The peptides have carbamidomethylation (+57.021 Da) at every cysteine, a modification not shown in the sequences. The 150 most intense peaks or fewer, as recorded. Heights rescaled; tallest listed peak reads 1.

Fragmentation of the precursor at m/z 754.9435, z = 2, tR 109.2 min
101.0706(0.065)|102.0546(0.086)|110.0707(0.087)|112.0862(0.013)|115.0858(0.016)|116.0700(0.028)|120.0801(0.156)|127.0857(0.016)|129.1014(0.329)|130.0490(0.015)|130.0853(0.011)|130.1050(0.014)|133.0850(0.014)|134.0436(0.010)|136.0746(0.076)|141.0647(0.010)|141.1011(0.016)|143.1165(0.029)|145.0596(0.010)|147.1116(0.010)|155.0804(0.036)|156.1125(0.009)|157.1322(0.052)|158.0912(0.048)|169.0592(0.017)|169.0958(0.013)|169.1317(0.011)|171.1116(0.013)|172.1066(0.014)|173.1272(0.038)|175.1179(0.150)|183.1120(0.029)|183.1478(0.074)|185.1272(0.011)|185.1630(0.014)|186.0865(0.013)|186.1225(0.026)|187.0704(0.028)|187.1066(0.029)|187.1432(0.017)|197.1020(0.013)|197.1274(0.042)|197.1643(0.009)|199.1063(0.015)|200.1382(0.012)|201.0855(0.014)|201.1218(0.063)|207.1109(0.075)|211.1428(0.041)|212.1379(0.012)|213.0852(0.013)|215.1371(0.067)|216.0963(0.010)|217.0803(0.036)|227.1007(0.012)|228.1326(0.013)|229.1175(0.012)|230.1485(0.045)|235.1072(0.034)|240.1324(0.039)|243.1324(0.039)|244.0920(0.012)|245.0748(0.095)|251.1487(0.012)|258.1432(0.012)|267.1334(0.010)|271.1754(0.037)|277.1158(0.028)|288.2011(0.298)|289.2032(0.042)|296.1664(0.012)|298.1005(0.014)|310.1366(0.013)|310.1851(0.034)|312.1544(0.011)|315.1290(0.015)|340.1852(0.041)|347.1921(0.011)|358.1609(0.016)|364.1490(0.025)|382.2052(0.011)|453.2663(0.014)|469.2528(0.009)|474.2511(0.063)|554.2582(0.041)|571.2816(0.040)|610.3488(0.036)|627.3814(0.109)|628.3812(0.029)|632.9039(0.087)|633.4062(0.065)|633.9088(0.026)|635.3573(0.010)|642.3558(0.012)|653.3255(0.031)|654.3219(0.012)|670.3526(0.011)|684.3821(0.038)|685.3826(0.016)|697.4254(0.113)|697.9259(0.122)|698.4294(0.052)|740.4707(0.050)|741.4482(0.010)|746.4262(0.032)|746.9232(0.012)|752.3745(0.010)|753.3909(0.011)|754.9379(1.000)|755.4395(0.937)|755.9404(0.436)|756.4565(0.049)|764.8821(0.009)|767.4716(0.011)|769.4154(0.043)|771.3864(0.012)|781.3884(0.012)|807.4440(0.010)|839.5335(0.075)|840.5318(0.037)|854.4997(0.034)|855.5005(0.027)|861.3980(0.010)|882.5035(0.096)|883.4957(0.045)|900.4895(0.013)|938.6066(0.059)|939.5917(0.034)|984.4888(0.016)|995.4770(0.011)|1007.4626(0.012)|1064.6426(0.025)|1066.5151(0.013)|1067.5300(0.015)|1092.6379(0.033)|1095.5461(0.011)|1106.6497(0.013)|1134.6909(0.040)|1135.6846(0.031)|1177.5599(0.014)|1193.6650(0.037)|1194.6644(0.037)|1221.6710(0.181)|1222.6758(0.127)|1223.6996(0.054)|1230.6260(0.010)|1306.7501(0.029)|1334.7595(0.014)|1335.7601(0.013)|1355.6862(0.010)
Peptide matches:
1. DELGRVVIPIELR | 99%
Chemical formula: C67H117N19O20 | Backbone bonds with an ion: 10 of 12 | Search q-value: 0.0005 | Source protein: Transition state regulatory protein AbrB (abrB, P08874) | Organism: Bacillus subtilis | Precursor neutral mass: 1507.872 Da | Cleavage: one end was not made by the enzyme | Order not fixed by the main ion series: G4-R5, P9-I10
Matched peaks: 102.0546 is imm. E; 112.0862 is imm. R-17; 158.0912 is y(1)-17; 175.1179 is y(1); 217.0803 is a(2); 245.0748 is b(2); 271.1754 is y(2)-17; 288.2011 is y(2); 289.2032 is y(2)+i; 340.1852 is internal PIE; 358.1609 is b(3); 453.2663 is internal IPIE; 554.2582 is b(5)-17; 571.2816 is b(5); 610.3488 is y(5)-17; 627.3814 is y(5); 628.3812 is y(5)+i; 632.9039 is y(11)(2+); 633.4062 is y(11)(2+)+i; 633.9088 is y(11)(2+)+2i; 642.3558 is a(6); 653.3255 is b(6)-17; 670.3526 is b(6); 697.4254 is y(12)(2+); 697.9259 is y(12)(2+)+i; 698.4294 is y(12)(2+)+2i; 740.4707 is y(6); 746.4262 is precursor-17(2+); 746.9232 is precursor-17(2+)+i; 754.9379 is precursor(2+); 755.4395 is precursor(2+)+i; 755.9404 is precursor(2+)+2i; 769.4154 is b(7); 839.5335 is y(7); 840.5318 is y(7)+i; 854.4997 is a(8); 855.5005 is a(8)+i; 882.5035 is b(8); 938.6066 is y(8); 1064.6426 is a(10); 1092.6379 is b(10); 1134.6909 is y(10)-17; 1135.6846 is y(10)-17+i; 1221.6710 is b(11); 1222.6758 is b(11)+i; 1334.7595 is b(12); 1335.7601 is b(12)+i

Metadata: The sample is from Bacillus subtilis subsp. subtilis str. 168. Sample conditions: strain: 168 trp+; material: cells (intracellular proteins); extract: Lys-C digest; method: Q Exactive, HCD. MS2 fragmentation method: HCD.